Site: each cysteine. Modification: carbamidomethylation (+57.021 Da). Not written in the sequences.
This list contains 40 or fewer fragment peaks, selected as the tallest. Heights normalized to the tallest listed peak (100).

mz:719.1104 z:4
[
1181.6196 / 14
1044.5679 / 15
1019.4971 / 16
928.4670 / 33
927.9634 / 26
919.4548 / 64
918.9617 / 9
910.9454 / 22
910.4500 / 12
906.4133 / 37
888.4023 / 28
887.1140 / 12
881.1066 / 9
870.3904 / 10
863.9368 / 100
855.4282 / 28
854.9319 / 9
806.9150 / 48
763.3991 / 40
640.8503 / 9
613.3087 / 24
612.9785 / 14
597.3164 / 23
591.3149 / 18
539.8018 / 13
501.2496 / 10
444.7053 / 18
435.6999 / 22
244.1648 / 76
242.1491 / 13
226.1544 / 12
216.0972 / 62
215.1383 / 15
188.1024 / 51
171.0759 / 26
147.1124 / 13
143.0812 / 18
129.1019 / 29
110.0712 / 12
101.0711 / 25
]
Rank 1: NTSSKAESTLQNSSSAVHTESNKLQPK 90%
Intensity explained: 80%
Protein match: WD repeat-containing protein 76 (WDR76, Q9H967)
Protein positions: 100-126
Observed mass: 2872.412 Da
Ion assignments:
* 863.9368 = y16(2+)
* 244.1648 = y2
* 919.4548 = y17-NH3(2+)
* 216.0972 = b2
* 188.1024 = a2
* 806.9150 = y15(2+)
* 763.3991 = y14(2+)
* 906.4133 = b9
* 928.4670 = y17(2+)+i
* 129.1019 = y1-H2O
* 888.4023 = b9-H2O
* 855.4282 = y16-NH3(2+)
* 927.9634 = y17(2+)
* 101.0711 = Imm-Q
* 591.3149 = y10(2+)
* 444.7053 = b9-H2O(2+)
* 1019.4971 = b10
* 1044.5679 = y9
* 215.1383 = internal TL
* 1181.6196 = y10
* 147.1124 = y1
* 242.1491 = internal LQ
* 110.0712 = Imm-H
* 226.1544 = y2-H2O
* 501.2496 = b10-H2O(2+)
* 918.9617 = y17-H2O(2+)
* 640.8503 = y11(2+)
* 854.9319 = y16-H2O(2+)

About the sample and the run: The sample was obtained from Homo sapiens. Sample conditions: method: strong cation exchange fractionation; extract: strong cation exchange peptide fraction; fraction: SCX fraction X. Enzymatic digestion was performed using trypsin. Fragmentation = HCD.